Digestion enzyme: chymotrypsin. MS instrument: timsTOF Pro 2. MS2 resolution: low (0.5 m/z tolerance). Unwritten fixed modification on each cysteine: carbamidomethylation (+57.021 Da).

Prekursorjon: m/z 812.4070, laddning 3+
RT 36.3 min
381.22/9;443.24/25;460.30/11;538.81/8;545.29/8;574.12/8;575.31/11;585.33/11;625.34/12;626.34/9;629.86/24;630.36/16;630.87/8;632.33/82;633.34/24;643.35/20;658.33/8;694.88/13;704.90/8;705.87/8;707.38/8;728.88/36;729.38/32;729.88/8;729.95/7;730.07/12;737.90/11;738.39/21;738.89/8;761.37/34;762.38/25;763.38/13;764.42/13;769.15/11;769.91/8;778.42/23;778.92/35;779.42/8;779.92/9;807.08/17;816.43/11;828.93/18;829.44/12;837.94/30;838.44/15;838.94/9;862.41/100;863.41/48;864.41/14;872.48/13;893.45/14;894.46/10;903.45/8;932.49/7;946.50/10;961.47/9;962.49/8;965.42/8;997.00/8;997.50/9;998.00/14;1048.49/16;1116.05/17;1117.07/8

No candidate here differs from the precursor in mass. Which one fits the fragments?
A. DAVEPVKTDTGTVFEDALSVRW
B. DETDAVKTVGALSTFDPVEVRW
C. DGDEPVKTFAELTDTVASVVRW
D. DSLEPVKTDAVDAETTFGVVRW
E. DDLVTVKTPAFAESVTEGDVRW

Select E (DDLVTVKTPAFAESVTEGDVRW).

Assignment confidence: confident
Peak labels: y7+ = 862.41, y5+ = 632.33, y7+ 13C = 863.41, b14-H2O++ = 728.88, y6+ = 761.37, b16++ = 837.94, b4+ = 443.24, b12++ = 629.86, y5+ 13C = 633.34, b15-H2O++ = 778.42, b6+ = 643.35, b21++ = 1116.05, y9+ = 1048.49, b8+ = 872.48, b11-H2O++ = 585.33, y4+ = 575.31, b14++ = 737.90, y3+ = 460.30, y17++ = 946.50, y6++ = 381.22, y18++ = 997.50, y8+ = 961.47